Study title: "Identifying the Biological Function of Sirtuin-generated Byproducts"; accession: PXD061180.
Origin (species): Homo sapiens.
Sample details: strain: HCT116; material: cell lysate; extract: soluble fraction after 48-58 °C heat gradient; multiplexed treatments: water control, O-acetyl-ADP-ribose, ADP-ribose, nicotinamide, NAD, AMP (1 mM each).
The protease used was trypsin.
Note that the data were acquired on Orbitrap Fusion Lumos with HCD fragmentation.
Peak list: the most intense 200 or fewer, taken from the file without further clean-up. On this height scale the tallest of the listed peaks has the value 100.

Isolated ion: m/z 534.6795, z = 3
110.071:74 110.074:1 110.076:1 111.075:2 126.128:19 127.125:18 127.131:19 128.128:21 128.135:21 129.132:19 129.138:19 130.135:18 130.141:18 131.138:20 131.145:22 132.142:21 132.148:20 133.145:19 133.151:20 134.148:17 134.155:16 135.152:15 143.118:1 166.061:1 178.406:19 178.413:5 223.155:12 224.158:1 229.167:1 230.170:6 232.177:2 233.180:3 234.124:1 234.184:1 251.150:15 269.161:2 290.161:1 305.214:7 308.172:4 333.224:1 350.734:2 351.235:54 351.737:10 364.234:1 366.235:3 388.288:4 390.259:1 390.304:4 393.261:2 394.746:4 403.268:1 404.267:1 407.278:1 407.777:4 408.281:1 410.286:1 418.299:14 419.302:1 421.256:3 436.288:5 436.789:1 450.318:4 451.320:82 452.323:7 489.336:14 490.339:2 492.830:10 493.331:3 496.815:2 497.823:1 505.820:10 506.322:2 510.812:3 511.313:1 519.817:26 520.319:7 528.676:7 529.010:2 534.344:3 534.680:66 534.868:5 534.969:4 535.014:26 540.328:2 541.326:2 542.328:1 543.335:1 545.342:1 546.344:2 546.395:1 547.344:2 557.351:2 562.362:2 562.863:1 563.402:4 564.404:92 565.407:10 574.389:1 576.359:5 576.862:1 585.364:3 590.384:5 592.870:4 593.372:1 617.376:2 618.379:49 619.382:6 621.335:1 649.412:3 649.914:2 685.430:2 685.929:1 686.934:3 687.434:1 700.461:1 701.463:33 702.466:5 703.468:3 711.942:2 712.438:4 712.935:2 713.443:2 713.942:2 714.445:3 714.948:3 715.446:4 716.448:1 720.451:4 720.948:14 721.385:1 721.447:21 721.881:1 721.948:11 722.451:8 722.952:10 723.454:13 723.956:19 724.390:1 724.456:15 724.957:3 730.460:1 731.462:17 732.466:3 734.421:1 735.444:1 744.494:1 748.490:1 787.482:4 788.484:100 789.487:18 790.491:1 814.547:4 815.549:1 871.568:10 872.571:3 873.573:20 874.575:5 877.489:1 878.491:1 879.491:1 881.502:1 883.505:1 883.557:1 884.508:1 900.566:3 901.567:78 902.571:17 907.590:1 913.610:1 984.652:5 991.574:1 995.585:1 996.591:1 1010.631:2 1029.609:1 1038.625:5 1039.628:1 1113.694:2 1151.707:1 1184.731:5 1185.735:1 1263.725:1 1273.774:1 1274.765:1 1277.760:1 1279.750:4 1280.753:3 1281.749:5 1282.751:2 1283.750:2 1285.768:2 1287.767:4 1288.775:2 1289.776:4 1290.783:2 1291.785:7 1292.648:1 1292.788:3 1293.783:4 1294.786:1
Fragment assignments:
451.320 y1
564.404 y2
701.463 y3
351.235 y3++
814.547 y4
407.777 y4++
871.568 y5
436.288 y5++
984.652 y6
492.830 y6++
1113.694 y7
557.351 y7++
1184.731 y8
592.870 y8++
418.299 b1
489.336 b2
618.379 b3
731.462 b4
788.484 b5
901.567 b6
1038.625 b7
519.817 b7++
1151.707 b8
576.359 b8++
546.395 y2-H2O
883.557 b6-H2O
510.812 b7-H2O++
390.304 a1
590.384 a3
703.468 a4
873.573 a6
1010.631 a7
528.676 precursor-H2O+++
534.680 precursor+++
223.155 internal LH-CO
251.150 internal LH
308.172 internal GLH
364.234 internal LHL
421.256 internal LGLH
110.071 immonium H
305.214 cleaved tag
126.128 tag reporter
127.125 tag reporter
127.131 tag reporter
128.128 tag reporter
128.135 tag reporter
129.132 tag reporter
129.138 tag reporter
130.135 tag reporter
130.141 tag reporter
131.138 tag reporter
131.145 tag reporter
132.142 tag reporter
132.148 tag reporter
133.145 tag reporter
133.151 tag reporter
134.148 tag reporter
134.155 tag reporter
135.152 tag reporter
111.075 immonium H M+1
224.158 internal LH-CO M+1
351.737 y3++ M+1
408.281 y4++ M+1
419.302 b1 M+1
436.789 y5++ M+1
452.323 y1 M+1
490.339 b2 M+1
493.331 y6++ M+1
511.313 b7-H2O++ M+1
520.319 b7++ M+1
529.010 precursor-H2O+++ M+1
535.014 precursor+++ M+1
565.407 y2 M+1
576.862 b8++ M+1
593.372 y8++ M+1
619.382 b3 M+1
702.466 y3 M+1
732.466 b4 M+1
789.487 b5 M+1
790.491 b5 M+2
815.549 y4 M+1
872.571 y5 M+1
874.575 a6 M+1
902.571 b6 M+1
1039.628 b7 M+1
1185.735 y8 M+1
Rank 1: [TMTpro]-LAELGLHLK[TMTpro]
How sure: 99%
PTMs: a TMTpro tag on the N-terminus and a TMTpro tag on K9; Elemental formula: C62[13C]14H130N14[15N]4O18; Mass error: +0.3 ppm; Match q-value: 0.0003; Source protein: Calcium-binding and coiled-coil domain-containing protein 1 (CALCOCO1, Q9P1Z2); Order not fixed by the main ion series: none